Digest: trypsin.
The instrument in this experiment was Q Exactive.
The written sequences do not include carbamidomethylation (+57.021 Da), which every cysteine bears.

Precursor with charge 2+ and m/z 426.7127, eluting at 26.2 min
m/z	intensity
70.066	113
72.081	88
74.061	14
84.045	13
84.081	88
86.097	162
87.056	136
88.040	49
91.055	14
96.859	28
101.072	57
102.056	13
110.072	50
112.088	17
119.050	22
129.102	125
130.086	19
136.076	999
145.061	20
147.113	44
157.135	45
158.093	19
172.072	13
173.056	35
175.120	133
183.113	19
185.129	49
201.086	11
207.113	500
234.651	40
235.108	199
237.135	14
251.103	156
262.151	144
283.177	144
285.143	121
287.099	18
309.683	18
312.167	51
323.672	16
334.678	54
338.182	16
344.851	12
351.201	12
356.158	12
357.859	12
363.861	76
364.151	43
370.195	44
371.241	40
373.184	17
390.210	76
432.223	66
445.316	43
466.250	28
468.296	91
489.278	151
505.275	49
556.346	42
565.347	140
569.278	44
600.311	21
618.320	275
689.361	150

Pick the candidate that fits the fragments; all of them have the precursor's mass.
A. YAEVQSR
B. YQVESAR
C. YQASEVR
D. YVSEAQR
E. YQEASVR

Option A: YAEVQSR. Matches among the b and y ions: 8 for A, 2 for B, 2 for C, 2 for D and 2 for E.

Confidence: 99%
Ion assignments: y1 (175.120), y2 (262.151), y3 (390.210), y4 (489.278), y5 (618.320), y6 (689.361), b2 (235.108), b3 (364.151), y1-NH3 (158.093), y3-NH3 (373.184), y5-H2O (600.311), a2 (207.113), int AE (201.086), immonium V (72.081), immonium E-H2O (84.045), immonium Q (101.072), immonium E (102.056), immonium R-NH3 (112.088), immonium Y (136.076)
Probably co-isolated: DGNPPPVR (2+), giving b2 (173.056), b3 (287.099), y3 (371.241), y4 (468.296), y5 (565.347)